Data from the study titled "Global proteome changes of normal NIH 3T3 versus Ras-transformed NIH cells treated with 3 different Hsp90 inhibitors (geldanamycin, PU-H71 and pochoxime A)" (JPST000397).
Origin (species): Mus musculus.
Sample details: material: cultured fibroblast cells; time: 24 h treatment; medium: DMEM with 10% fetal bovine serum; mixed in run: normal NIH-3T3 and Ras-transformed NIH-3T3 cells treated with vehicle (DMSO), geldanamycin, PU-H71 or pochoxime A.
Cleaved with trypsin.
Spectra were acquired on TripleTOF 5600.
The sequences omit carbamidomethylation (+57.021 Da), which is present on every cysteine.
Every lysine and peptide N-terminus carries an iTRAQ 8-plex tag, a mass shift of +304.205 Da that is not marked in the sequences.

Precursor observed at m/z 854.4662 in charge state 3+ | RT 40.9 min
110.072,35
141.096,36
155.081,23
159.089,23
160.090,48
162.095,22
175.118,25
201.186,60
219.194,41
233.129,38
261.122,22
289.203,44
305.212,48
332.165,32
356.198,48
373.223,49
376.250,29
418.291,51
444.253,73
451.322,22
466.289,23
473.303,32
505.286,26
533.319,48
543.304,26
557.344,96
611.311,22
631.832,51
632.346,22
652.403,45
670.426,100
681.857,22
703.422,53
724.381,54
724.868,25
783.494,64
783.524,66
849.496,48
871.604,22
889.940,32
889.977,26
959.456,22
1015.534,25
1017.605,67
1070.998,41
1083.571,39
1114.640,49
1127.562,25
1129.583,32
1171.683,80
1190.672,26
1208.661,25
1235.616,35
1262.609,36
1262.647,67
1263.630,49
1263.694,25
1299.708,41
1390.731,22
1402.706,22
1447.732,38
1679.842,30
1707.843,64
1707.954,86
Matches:
* IDRIEESDQGPYAIILAPTR - 0.99
Chemical formula: C106[13C]7H185N30[15N]O36
Calculated monoisotopic mass: 2560.3804 Da
Explained intensity: 49%
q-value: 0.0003
Source protein: Probable ATP-dependent RNA helicase DDX23 (Ddx23, D3Z0M9)
Precursor neutral mass: 2560.377 Da
Fragment assignments:
- int GP, 155.081
- y1, 175.118
- int PY-CO, 233.129
- int PY, 261.122
- intact tag, 305.212
- y3-NH3, 356.198
- y3, 373.223
- b1, 418.291
- y4, 444.253
- b2, 533.319
- y5, 557.344
- b8(2+), 631.832
- y6-H2O, 652.403
- y6, 670.426
- b10(2+), 724.381
- y7, 783.494
- b13(2+), 889.940
- y9, 1017.605
- y10, 1114.640
- y11, 1171.683
- b8, 1262.647
- b9, 1390.731
- b10, 1447.732
- a12, 1679.842
- b12, 1707.843